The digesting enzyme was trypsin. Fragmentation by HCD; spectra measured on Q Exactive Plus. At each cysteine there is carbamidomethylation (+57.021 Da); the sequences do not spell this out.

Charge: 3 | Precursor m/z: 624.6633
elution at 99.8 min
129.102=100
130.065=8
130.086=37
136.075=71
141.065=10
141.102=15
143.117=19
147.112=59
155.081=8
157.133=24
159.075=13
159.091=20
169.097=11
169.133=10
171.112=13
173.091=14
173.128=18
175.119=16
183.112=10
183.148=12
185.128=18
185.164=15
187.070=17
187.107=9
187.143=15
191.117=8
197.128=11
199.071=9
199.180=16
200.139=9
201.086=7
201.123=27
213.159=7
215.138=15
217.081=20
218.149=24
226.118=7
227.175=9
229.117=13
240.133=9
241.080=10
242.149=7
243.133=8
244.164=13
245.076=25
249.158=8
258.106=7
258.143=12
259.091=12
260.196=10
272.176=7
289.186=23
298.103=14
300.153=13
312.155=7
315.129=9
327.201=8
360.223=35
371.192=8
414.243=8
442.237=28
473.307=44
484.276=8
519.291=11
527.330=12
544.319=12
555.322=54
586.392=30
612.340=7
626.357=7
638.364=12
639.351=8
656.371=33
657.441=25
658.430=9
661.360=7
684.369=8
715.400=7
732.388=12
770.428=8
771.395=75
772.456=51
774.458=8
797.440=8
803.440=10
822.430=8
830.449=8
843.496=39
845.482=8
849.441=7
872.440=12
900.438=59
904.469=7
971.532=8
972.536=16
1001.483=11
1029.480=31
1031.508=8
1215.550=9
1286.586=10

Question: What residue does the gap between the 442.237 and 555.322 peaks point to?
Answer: The match is leucine or isoleucine (L/I): gap 113.085, residue mass 113.084.

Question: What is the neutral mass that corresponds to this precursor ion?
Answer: The calculation (m/z − 1.00728) × 3 returns 1870.968 Da.

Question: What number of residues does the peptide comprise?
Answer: Length: 18 residues.

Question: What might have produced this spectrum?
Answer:
  DRGLLTDEQ(deam)ADAIIAAAK	very high, 99%

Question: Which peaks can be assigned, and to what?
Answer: 129.102 y1-H2O, 130.086 y1-NH3, 143.117 internal-GL-CO, 147.112 y1, 157.133 internal-AI-CO, 159.075 internal-AD-CO, 171.112 internal-GL, 173.091 internal-Q(deam)A-CO, 185.128 internal-AI, 187.070 internal-AD, 187.143 internal-LT-CO, 197.128 internal-LT-H2O, 199.071 internal-TD-H2O, 199.180 internal-LL-CO, 200.139 y2-H2O, 201.086 internal-Q(deam)A, 201.123 y2-NH3, 215.138 internal-LT, 217.081 internal-TD, 218.149 y2, 227.175 internal-LL, 241.080 internal-EQ(deam)-H2O, 245.076 internal-DE, 258.106 internal-ADA, 259.091 internal-EQ(deam), 289.186 y3, 300.153 internal-DAI, 327.201 internal-IAAA, 360.223 y4, 371.192 internal-ADAI, 414.243 a4, 442.237 b4, 473.307 y5, 527.330 a5, 555.322 b5, 586.392 y6, 638.364 b6-H2O, 639.351 b6-NH3, 656.371 b6, 771.395 b7, 772.456 y8, 843.496 y9, 872.440 a8, 900.438 b8, 972.536 y10, 1001.483 a9, 1029.480 b9, 1215.550 b11, 1286.586 b12